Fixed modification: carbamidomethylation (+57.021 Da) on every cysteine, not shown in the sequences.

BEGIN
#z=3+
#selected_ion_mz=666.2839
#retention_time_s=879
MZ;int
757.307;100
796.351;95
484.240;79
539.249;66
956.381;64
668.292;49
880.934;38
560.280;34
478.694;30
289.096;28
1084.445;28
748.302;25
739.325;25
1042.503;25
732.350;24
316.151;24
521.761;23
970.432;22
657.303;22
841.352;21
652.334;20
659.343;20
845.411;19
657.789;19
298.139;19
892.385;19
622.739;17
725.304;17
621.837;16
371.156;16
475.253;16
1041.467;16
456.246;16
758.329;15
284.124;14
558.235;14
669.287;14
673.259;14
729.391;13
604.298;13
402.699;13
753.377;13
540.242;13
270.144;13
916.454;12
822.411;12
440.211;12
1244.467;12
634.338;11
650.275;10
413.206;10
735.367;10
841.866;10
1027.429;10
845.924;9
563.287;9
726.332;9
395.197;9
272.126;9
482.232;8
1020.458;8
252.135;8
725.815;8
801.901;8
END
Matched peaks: 395.20 (y3), 482.23 (y4), 539.25 (y5), 668.29 (y6), 739.33 (y7), 796.35 (y8), 956.38 (y9), 478.69 (y9++), 1084.45 (y11), 1244.47 (y12), 622.74 (y12++), 673.26 (y13++), 757.31 (y15++), 841.35 (y17++), 316.15 (b3), 413.21 (b4), 484.24 (b5), 652.33 (b7), 753.38 (b8), 970.43 (b10), 1041.47 (b11), 475.25 (y5-CH4SO), 604.30 (y6-CH4SO), 650.28 (y6-H2O), 732.35 (y8-CH4SO), 892.39 (y9-CH4SO), 725.30 (y15-CH4SO++), 748.30 (y15-H2O++), 298.14 (b3-H2O), 563.29 (b6-H2O), 735.37 (b8-H2O), 456.25 (a5), 252.14 (PAT-H2O internal), 270.14 (PAT internal), 284.12 (DPA internal), 289.10 (CGA internal), 371.16 (SDPA internal), 558.24 (PATCGA internal)
Best candidate: ISDPAPATCGACGAEGSM[+15.9949]TK
Posterior probability: 99%
Modifications: oxidation on M18; Molecular formula: C78H129N23O32S3; Precursor error: -1.9 ppm; Intensity explained: 71%; Backbone bonds with an ion: 14 of 19; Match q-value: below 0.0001; Observed mass: 1995.830 Da; Residues the ladder does not order: I1-D3, P6-A7, M18-K20

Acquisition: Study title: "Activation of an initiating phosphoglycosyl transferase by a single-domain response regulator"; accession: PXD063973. The sample was sourced from Myxococcus xanthus DK 1622. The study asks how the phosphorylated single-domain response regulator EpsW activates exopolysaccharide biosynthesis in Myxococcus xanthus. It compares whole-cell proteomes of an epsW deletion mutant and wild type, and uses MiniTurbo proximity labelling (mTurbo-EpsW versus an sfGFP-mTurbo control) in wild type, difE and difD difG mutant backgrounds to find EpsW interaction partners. Proteolysis was carried out with trypsin. Mass spectrometer: Orbitrap Exploris 480. Fragmentation method: HCD.